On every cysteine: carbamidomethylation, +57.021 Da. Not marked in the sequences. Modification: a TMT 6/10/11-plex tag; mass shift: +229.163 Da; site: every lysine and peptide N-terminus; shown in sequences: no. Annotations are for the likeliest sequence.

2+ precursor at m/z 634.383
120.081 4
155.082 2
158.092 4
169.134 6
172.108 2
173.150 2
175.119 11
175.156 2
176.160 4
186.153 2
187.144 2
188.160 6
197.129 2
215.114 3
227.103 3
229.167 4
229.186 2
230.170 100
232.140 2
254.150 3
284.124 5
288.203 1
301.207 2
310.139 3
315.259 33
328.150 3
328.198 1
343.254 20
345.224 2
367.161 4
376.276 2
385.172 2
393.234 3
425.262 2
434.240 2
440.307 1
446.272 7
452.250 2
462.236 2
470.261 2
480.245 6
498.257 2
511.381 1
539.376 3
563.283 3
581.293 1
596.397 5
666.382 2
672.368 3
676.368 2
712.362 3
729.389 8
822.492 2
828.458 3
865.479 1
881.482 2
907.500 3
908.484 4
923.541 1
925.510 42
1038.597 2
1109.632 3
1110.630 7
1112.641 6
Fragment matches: y1 +R at 175.119, y2 +G at 232.140, y3 +L at 345.224, y4 +T at 446.272, y6 +PE at 672.368, y7 +G at 729.389, y8 +V at 828.458, y9 +P at 925.510, b1 +I at 343.254, b2 +P at 440.307, b3 +V at 539.376, b4 +G at 596.397, b6 +PE at 822.492, b7 +T at 923.541, y1-NH3 at 158.092, y2-NH3 at 215.114, y3-NH3 at 328.198, y7-NH3 at 712.362, y9-H2O at 907.500, y9-NH3 at 908.484, a1 at 315.259, a3 at 511.381, int(GP) at 155.082, int(PV-CO) at 169.134, int(PV) at 197.129, int(PE) at 227.103, int(PVG) at 254.150, int(GPE) at 284.124, int(PET-H2O) at 310.139, int(PET) at 328.150, int(GPET) at 385.172, int(PVGPE) at 480.245, int(PETLG) at 498.257, int(PVGPET) at 581.293, tag ion at 230.170
Interpretation: IPVGPETLGR (very strong)
Chemical formula: C54[13C]4H99N14[15N]O16
Explained intensity: 80%
Bond coverage: 8 of 9
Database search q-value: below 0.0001
Source protein: ATP synthase F(1) complex catalytic subunit beta, mitochondrial (Atp5f1b, P56480)
Protein's organism: Mus musculus
Measured neutral mass: 1266.751 Da

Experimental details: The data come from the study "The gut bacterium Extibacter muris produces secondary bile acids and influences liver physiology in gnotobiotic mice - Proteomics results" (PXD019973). The biological material was derived from Mus musculus. Protease for the digest: trypsin. MS/MS acquired on Q Exactive HF.